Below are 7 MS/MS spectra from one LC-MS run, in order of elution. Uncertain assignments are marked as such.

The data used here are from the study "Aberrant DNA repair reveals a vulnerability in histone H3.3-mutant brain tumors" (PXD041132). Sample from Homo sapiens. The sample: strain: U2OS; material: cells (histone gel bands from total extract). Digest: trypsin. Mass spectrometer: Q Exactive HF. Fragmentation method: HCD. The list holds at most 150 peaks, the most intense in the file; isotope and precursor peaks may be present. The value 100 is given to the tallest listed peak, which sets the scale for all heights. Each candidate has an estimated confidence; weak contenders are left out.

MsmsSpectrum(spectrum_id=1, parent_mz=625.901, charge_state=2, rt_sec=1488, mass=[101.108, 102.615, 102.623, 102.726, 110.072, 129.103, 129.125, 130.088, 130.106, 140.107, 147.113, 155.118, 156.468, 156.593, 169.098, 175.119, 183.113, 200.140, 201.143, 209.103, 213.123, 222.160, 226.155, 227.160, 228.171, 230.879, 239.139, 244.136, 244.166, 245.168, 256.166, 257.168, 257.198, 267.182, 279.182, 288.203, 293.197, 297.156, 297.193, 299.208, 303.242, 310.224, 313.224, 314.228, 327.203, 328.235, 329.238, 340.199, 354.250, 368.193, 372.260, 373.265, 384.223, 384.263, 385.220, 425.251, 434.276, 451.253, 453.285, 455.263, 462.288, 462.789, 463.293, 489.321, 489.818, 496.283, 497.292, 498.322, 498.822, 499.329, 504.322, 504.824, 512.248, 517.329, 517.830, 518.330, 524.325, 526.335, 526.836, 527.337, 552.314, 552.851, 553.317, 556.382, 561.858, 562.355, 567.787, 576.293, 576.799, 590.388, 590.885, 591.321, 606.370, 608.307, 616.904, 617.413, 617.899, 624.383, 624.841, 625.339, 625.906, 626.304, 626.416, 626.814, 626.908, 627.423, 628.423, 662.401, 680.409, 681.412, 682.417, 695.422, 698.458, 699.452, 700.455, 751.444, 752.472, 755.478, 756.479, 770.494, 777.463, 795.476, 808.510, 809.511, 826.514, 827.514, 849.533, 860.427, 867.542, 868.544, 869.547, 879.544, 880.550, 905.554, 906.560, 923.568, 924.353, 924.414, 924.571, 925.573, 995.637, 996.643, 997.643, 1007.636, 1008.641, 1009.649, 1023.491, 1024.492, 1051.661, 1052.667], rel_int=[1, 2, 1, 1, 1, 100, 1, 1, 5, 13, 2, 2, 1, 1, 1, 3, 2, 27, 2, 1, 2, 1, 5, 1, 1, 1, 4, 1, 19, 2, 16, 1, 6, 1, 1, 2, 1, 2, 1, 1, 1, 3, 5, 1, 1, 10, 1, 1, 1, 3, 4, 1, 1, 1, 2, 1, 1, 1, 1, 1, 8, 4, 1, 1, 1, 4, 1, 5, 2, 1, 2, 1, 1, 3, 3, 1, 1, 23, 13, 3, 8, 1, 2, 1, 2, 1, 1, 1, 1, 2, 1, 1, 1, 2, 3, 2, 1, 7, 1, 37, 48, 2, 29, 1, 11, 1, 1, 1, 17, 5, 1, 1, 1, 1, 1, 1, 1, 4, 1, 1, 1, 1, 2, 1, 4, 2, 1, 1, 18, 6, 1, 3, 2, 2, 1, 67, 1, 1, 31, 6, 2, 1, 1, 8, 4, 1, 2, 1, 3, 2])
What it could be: unknown
Neutral mass: 1249.787 Da

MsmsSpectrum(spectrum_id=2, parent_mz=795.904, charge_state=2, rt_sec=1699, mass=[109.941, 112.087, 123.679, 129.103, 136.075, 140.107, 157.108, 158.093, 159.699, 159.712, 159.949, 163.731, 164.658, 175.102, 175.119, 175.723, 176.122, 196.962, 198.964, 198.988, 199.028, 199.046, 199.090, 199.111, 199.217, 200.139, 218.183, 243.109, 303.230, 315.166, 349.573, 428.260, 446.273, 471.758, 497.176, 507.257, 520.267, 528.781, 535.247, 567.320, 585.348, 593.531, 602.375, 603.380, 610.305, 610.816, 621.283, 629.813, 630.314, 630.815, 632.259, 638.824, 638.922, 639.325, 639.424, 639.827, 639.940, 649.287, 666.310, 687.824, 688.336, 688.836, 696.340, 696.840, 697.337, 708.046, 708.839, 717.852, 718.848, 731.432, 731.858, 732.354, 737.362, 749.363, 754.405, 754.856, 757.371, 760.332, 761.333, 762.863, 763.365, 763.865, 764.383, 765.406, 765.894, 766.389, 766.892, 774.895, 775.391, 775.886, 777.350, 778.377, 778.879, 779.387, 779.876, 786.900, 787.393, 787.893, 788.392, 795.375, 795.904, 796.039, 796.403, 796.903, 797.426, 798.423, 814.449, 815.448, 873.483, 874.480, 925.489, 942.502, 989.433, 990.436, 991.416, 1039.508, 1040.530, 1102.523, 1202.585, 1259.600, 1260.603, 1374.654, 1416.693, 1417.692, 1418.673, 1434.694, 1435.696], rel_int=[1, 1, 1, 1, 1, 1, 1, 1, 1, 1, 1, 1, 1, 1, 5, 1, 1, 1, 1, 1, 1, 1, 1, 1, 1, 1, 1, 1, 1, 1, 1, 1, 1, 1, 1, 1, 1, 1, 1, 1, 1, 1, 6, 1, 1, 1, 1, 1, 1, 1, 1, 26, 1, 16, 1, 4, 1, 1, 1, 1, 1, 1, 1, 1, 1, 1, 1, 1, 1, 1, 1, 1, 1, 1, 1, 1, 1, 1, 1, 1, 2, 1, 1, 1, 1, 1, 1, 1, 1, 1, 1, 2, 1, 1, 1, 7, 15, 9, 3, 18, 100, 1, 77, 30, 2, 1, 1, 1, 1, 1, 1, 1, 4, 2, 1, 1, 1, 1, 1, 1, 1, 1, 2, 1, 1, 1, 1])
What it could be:
#1 KAVFREYTDGTFR isolated at M+1 [90%]
PTMs: none; Elemental formula: C72H108N20O21; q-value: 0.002; Organism: Homo sapiens; Neutral mass: 1589.793 Da (M+1 peak); Stretches of unproven order: K1-A2, V3-F4, T8-F12
Annotated peaks: 112.087 (imm R-NH3), 136.075 (imm Y), 157.108 (y1-H2O), 158.093 (y1-NH3), 175.119 (y1), 176.122 (y1 iso1), 200.139 (b2), 428.260 (b4-H2O), 446.273 (b4), 585.348 (b5-NH3), 602.375 (b5), 603.380 (b5 iso1), 696.340 (y6), 697.337 (y6 iso1), 731.432 (b6), 786.900 (prec-NH3^2)

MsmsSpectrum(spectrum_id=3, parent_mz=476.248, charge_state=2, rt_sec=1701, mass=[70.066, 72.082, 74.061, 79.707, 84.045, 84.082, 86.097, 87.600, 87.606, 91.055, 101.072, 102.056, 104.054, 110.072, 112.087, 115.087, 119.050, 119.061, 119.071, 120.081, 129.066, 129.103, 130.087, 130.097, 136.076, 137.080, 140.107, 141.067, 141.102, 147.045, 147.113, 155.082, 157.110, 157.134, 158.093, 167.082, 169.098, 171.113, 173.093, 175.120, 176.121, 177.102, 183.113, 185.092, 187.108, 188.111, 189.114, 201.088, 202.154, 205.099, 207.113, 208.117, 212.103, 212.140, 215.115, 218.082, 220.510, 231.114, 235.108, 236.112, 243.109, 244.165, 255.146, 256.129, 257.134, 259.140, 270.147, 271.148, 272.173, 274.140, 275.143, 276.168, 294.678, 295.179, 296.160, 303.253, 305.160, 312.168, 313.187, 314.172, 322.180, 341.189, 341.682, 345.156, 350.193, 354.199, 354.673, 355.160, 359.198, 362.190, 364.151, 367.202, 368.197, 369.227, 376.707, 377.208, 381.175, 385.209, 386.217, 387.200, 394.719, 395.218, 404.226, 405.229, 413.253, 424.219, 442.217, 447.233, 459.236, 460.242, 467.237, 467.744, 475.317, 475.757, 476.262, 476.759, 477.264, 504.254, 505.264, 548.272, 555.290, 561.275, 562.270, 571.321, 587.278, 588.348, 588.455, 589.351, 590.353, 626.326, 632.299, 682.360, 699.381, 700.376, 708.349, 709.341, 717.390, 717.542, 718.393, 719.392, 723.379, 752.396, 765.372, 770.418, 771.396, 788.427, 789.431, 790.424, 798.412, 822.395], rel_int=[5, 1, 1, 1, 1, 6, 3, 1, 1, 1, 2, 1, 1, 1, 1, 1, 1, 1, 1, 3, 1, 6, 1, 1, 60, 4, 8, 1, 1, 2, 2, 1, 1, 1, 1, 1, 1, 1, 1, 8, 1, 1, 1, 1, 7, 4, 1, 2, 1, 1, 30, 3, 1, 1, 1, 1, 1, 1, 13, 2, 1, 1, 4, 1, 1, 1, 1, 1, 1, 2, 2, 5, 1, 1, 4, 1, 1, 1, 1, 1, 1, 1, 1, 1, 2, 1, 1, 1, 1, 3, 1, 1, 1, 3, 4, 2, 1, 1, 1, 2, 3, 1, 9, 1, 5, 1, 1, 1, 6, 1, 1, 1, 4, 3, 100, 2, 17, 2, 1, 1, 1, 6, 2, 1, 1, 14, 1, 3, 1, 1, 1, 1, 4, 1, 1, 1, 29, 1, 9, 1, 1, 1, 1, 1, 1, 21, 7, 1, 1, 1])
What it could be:
#1 YAEK[Propionyl]QTR [90%]
PTMs: propionylation on K4; Elemental formula: C41H66N12O14; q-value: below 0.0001; Organism: Homo sapiens; Neutral mass: 950.481 Da; Stretches of unproven order: none
Annotated peaks: 74.061 (imm T), 84.045 (imm E-H2O), 101.072 (imm Q), 102.056 (imm E), 112.087 (imm R-NH3), 136.076 (imm Y), 137.080 (imm Y iso1), 157.110 (y1-H2O), 158.093 (y1-NH3), 173.093 (int(AE-CO)), 175.120 (y1), 176.121 (y1 iso1), 201.088 (int(AE)), 207.113 (a2), 208.117 (a2 iso1), 235.108 (b2), 236.112 (b2 iso1), 259.140 (y2-NH3), 276.168 (y2), 294.678 (y4^2), 295.179 (y4^2 iso1), 296.160 (int(EK[Propionyl]-H2O)), 313.187 (int(K[Propionyl]Q)), 314.172 (int(EK[Propionyl])), 350.193 (y5-H2O^2), 359.198 (y5^2), 364.151 (b3), 385.209 (int(AEK[Propionyl])), 386.217 (y3-H2O), 387.200 (y3-NH3), 394.719 (y6^2), 395.218 (y6^2 iso1), 404.226 (y3), 405.229 (y3 iso1), 548.272 (b4), 571.321 (y4-NH3), 588.348 (y4), 589.351 (y4 iso1), 590.353 (y4 iso2), 699.381 (y5-H2O), 717.390 (y5), 718.393 (y5 iso1), 719.392 (y5 iso2), 770.418 (y6-H2O), 771.396 (y6-NH3), 788.427 (y6), 789.431 (y6 iso1)

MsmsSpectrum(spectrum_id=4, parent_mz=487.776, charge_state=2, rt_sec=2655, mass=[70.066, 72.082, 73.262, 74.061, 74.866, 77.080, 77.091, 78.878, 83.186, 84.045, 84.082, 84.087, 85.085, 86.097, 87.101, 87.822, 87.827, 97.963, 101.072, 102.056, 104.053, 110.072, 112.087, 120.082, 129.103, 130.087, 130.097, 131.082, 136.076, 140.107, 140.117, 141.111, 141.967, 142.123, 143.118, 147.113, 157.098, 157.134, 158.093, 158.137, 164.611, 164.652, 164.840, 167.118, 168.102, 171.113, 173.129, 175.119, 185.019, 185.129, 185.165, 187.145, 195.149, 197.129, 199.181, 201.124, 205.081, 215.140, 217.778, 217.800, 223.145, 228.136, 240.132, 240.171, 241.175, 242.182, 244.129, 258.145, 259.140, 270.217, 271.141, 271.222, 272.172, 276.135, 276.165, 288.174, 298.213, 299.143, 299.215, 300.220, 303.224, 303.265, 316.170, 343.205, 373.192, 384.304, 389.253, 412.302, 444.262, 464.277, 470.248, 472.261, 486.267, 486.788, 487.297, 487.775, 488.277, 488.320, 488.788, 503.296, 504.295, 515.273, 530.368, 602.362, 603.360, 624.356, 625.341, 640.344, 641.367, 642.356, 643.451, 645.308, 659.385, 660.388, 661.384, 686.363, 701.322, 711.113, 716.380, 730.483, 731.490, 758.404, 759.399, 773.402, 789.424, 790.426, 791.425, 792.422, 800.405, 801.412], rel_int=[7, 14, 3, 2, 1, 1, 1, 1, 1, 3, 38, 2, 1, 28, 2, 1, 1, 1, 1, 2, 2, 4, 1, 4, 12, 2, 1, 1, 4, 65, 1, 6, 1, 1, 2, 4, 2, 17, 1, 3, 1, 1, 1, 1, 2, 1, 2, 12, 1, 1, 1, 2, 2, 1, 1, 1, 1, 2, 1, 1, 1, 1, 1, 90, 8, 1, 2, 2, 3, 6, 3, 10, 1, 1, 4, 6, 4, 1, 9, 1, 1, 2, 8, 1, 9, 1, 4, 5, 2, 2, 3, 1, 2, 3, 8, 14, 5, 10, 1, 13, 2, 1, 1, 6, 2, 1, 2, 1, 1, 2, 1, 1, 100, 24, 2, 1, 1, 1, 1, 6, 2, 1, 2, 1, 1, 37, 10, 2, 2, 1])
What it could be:
#1 K[Propionyl]MGVNLTR [55%]
#2 [Propionyl]-KMGVNLTR [35%]
The peaks do not settle the modification site.
Organism: Homo sapiens; Neutral mass: 973.537 Da
Annotated peaks (best match): 72.082 (imm V), 74.061 (imm T), 86.097 (imm L/I), 87.101 (imm L/I iso1), 104.053 (imm M), 112.087 (imm R-NH3), 129.103 (int(GV-CO)), 157.098 (int(GV)), 157.134 (a1), 158.093 (y1-NH3), 158.137 (a1 iso1), 175.119 (y1), 187.145 (int(LT-CO)), 197.129 (int(LT-H2O)), 215.140 (int(LT)), 228.136 (int(NL)), 259.140 (y2-NH3), 271.141 (int(GVN)), 276.165 (y2), 288.174 (a2), 299.143 (b2-NH3), 316.170 (b2), 373.192 (b3), 389.253 (y3), 444.262 (a4), 472.261 (b4), 487.775 (prec^2), 488.277 (prec^2 iso1), 503.296 (y4), 504.295 (y4 iso1), 602.362 (y5), 642.356 (y6-NH3), 659.385 (y6), 660.388 (y6 iso1), 773.402 (y7-NH3), 790.426 (y7), 791.425 (y7 iso1), 792.422 (y7 iso2)

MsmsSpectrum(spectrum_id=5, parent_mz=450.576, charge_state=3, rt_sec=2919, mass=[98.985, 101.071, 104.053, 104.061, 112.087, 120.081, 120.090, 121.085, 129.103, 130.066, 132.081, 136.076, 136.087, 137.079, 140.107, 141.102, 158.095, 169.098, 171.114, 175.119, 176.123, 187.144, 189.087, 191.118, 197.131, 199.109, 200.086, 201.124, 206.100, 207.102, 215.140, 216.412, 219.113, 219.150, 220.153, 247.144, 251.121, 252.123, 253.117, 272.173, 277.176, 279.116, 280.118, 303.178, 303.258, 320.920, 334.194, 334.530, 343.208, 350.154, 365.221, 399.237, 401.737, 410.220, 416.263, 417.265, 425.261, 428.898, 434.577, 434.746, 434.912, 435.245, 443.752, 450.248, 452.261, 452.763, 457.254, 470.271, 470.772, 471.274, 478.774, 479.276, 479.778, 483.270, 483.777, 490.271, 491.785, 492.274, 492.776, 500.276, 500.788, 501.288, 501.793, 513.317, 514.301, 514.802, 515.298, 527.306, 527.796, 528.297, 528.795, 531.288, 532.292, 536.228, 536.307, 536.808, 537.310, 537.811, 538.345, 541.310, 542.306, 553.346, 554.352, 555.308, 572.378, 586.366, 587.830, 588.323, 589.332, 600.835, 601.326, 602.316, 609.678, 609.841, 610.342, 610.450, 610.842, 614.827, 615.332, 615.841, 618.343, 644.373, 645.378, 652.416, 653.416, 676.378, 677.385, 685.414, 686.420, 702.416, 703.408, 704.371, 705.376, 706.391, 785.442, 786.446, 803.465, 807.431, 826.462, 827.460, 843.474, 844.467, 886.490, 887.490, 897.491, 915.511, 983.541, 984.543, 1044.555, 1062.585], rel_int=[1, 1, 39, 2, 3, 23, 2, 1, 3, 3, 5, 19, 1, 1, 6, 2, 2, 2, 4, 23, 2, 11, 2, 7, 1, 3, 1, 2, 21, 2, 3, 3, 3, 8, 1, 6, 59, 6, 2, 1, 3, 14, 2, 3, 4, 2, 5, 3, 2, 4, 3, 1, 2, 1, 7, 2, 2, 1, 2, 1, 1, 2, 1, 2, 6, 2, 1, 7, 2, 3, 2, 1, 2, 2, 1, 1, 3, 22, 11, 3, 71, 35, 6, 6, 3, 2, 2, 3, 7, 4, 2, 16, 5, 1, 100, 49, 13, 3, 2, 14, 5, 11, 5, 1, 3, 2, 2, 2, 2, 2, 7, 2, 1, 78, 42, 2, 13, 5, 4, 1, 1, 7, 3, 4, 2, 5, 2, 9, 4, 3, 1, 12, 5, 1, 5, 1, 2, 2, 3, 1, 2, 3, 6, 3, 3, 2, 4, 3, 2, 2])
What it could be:
#1 MFAPTK[Propionyl]TWRR [90%]
PTMs: propionylation on K6; Elemental formula: C62H96N18O14S; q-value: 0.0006; Organism: Homo sapiens; Neutral mass: 1348.706 Da; Stretches of unproven order: T7-R9
Annotated peaks: 104.053 (imm M), 112.087 (imm R-NH3), 120.081 (imm F), 121.085 (imm F iso1), 141.102 (int(AP-CO)), 169.098 (int(AP)), 171.114 (int(PT-CO)), 175.119 (y1), 176.123 (y1 iso1), 191.118 (int(FA-CO)), 199.109 (int(PT)), 219.113 (int(FA)), 251.121 (a2), 252.123 (a2 iso1), 279.116 (b2), 280.118 (b2 iso1), 334.194 (y7^3), 334.530 (y7^3 iso1), 350.154 (b3), 401.737 (y5^2), 443.752 (y6-NH3^2), 452.261 (y6^2), 452.763 (y6^2 iso1), 491.785 (y7-H2O^2), 492.274 (y7-NH3^2), 492.776 (y7-NH3^2 iso1), 500.276 (y3-NH3), 500.788 (y7^2), 501.288 (y7^2 iso1), 501.793 (y7^2 iso2), 527.306 (y8-H2O^2), 527.796 (y8-NH3^2), 528.297 (y8-NH3^2 iso1), 528.795 (y8-NH3^2 iso2), 536.307 (y8^2), 536.808 (y8^2 iso1), 537.310 (y8^2 iso2), 537.811 (y8^2 iso3), 600.835 (y9-H2O^2), 601.326 (y4-NH3), 609.841 (y9^2), 610.342 (y9^2 iso1), 610.842 (y9^2 iso2), 618.343 (y4), 785.442 (y5-NH3), 786.446 (y5-NH3 iso1), 826.462 (int(PTK[Propionyl]TWR)), 827.460 (int(PTK[Propionyl]TWR) iso1), 886.490 (y6-NH3), 887.490 (y6-NH3 iso1), 983.541 (y7-NH3), 984.543 (y7-NH3 iso1)

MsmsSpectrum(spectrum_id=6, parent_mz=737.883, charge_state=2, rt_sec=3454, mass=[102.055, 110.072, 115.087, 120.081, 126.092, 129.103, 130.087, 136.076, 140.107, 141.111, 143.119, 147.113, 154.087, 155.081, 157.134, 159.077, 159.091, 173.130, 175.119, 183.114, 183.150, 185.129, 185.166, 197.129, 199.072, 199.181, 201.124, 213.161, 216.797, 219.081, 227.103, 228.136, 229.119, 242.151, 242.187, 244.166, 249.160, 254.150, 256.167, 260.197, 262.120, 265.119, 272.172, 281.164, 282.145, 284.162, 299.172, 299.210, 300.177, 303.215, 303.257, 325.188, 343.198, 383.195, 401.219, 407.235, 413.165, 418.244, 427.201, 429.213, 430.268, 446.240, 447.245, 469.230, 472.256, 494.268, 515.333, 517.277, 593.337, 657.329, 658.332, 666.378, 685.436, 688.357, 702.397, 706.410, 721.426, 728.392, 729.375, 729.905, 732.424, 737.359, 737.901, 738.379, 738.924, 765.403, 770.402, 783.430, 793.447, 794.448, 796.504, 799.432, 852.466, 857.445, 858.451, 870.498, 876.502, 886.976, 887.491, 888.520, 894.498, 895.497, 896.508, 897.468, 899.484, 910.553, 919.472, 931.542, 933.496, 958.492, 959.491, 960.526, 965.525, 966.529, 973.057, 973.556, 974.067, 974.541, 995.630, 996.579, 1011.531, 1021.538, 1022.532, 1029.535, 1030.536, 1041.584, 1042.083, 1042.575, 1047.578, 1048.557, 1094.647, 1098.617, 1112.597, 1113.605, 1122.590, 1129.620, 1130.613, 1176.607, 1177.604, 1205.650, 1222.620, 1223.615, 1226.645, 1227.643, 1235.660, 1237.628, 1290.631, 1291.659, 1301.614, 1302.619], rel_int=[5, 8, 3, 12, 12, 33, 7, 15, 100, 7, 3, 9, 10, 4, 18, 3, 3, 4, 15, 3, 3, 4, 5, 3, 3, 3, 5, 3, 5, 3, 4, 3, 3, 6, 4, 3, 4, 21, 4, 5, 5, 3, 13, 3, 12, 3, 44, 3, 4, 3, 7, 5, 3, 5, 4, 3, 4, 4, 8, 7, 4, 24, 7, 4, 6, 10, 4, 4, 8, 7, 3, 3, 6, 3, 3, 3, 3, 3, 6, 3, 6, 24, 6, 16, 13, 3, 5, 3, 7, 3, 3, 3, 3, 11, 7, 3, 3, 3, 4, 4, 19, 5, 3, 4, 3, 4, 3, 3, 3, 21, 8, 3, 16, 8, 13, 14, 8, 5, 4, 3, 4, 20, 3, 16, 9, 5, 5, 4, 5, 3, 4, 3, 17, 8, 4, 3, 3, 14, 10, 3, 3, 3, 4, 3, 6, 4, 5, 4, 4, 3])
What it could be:
#1 K[Propionyl]NFATSLYSM[Oxidation]IK [90%]
PTMs: propionylation on K1 and oxidation on M10; Elemental formula: C67H107N15O20S; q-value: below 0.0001; Organism: Homo sapiens; Neutral mass: 1473.751 Da; Stretches of unproven order: S6-L7
Annotated peaks: 120.081 (imm F), 129.103 (y1-H2O), 130.087 (y1-NH3), 136.076 (imm Y), 147.113 (y1), 157.134 (a1), 242.187 (y2-H2O), 260.197 (y2), 281.164 (b2-H2O), 282.145 (b2-NH3), 299.172 (b2), 300.177 (b2 iso1), 407.235 (y3), 418.244 (a3), 429.213 (b3-NH3), 430.268 (y4-CH4SO), 446.240 (b3), 447.245 (b3 iso1), 494.268 (y4), 517.277 (b4), 657.329 (y5), 658.332 (y5 iso1), 706.410 (y6-CH4SO), 729.375 (prec-NH3^2), 793.447 (y7-CH4SO), 794.448 (y7-CH4SO iso1), 857.445 (y7), 858.451 (y7 iso1), 894.498 (y8-CH4SO), 895.497 (y8-CH4SO iso1), 958.492 (y8), 959.491 (y8 iso1), 1011.531 (y9-H2O), 1029.535 (y9), 1030.536 (y9 iso1), 1112.597 (y10-CH4SO), 1113.605 (y10-CH4SO iso1), 1176.607 (y10), 1177.604 (y10 iso1), 1226.645 (y11-CH4SO), 1227.643 (y11-CH4SO iso1), 1290.631 (y11)

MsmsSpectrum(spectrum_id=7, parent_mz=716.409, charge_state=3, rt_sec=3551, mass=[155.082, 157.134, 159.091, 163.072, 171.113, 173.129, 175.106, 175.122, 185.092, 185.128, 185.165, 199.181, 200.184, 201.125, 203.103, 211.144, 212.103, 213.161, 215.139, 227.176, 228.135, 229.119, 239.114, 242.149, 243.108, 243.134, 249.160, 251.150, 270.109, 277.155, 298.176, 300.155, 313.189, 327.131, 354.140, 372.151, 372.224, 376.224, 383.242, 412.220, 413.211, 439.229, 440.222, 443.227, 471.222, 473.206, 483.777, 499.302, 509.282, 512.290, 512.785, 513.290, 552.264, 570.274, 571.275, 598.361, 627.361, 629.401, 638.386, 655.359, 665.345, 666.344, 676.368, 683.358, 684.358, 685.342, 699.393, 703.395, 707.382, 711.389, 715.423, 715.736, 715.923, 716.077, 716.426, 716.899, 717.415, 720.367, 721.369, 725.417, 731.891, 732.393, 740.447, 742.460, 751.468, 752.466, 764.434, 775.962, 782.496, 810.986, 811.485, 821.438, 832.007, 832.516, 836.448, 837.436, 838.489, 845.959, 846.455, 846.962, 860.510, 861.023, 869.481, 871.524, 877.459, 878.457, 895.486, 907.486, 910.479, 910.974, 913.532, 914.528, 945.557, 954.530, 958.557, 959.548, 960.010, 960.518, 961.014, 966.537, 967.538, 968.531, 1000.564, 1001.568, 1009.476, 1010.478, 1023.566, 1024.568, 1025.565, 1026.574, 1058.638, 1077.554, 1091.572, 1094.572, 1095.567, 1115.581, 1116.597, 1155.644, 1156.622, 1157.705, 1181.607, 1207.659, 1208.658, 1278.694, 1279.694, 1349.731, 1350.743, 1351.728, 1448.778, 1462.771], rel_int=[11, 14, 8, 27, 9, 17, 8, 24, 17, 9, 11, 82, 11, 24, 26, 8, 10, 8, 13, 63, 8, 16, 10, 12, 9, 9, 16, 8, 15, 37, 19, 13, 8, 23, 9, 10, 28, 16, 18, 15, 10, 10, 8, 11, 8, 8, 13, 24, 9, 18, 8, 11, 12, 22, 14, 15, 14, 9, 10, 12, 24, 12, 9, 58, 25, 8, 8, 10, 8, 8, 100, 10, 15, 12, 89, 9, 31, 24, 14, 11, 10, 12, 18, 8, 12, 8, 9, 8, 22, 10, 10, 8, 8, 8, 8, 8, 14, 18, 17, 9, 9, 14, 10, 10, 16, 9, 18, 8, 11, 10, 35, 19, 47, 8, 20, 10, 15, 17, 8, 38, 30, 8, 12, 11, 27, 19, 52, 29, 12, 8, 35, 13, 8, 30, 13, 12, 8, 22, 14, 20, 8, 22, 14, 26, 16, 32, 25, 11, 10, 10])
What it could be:
#1 IIVEGGGAVAALQAMK[Propionyl]AHPQK isolated at M+2 [90%]
PTMs: propionylation on K16; Elemental formula: C95H161N27O27S; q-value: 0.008; Organism: Homo sapiens; Neutral mass: 2146.205 Da (M+2 peak); Stretches of unproven order: G5-A8, Q13-A14, K16-A17, P19-K21
Annotated peaks: 199.181 (a2), 200.184 (a2 iso1), 227.176 (b2), 228.135 (int(GAV)), 242.149 (int(AVA)), 243.108 (int(GGGA)), 313.189 (int(ALQ)), 372.224 (y3), 509.282 (y4), 715.736 (prec^3), 716.077 (prec^3 iso1), 764.434 (y6), 837.436 (y17-NH3^2), 845.959 (y17^2), 846.455 (y17^2 iso1), 846.962 (y17^2 iso2), 895.486 (y7), 910.479 (y18^2), 910.974 (y18^2 iso1), 960.010 (y19^2), 960.518 (y19^2 iso1), 961.014 (y19^2 iso2), 1077.554 (y9-NH3), 1094.572 (y9), 1095.567 (y9 iso1), 1207.659 (y10), 1208.658 (y10 iso1), 1278.694 (y11), 1279.694 (y11 iso1), 1349.731 (y12), 1350.743 (y12 iso1), 1448.778 (y13)